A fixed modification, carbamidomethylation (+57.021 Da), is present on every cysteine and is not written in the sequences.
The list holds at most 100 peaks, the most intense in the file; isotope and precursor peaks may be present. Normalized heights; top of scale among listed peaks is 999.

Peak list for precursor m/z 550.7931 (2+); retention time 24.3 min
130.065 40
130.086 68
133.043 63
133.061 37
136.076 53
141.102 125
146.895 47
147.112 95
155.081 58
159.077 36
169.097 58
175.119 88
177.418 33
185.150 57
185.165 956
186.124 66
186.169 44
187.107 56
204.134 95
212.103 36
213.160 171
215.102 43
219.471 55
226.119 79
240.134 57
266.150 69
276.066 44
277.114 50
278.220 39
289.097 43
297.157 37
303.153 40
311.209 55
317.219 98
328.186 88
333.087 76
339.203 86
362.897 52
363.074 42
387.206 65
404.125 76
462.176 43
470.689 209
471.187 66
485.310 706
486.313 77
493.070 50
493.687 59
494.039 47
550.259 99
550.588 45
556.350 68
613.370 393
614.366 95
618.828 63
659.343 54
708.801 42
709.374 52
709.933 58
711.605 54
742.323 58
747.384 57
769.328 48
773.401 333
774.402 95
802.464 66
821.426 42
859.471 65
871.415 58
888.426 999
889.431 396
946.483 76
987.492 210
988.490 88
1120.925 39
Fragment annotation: 147.112 (y1+ +K), 317.219 (y3+ +GL), 485.310 (y5+ +PA), 556.350 (y6+ +A), 613.370 (y7+ +G), 773.401 (y8+ +C), 387.206 (y8++), 888.426 (y9+ +D), 987.492 (y10+ +V), 213.160 (b2+ +IV), 328.186 (b3+ +D), 130.086 (y1-NH3+), 185.165 (a2+), 141.102 (AP-CO internal), 169.097 (AP internal), 187.107 (VD-CO internal), 215.102 (VD internal), 226.119 (GAP internal), 240.134 (APA internal), 276.066 (DC internal), 289.097 (CGA internal), 297.157 (GAPA internal), 333.087 (DCG internal), 339.203 (PAGL internal), 404.125 (DCGA internal), 133.043 (imm(C(cam))), 186.169 (a2+ iso1), 486.313 (y5+ iso1), 774.402 (y8+ iso1), 889.431 (y9+ iso1), 988.490 (y10+ iso1)
Candidate sequences:
#1 IVDCGAPAGLK (confidence 0.95)
Molecular formula: C47H81N13O15S
Precursor error: +1.9 ppm
Share of listed intensity explained: 69%
Source protein: Mannan-binding lectin serine protease 1 (Masp1, P98064)
Protein positions: 369-379
Measured neutral mass: 1099.572 Da
Order taken from the database: P7-A8, G9-L10

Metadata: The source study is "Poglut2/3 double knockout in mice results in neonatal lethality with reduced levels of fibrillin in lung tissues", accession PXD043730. The sample under study is from Mus musculus. Proteins were cut into peptides with trypsin. Instrument used: Q Exactive. Fragmentation used: HCD.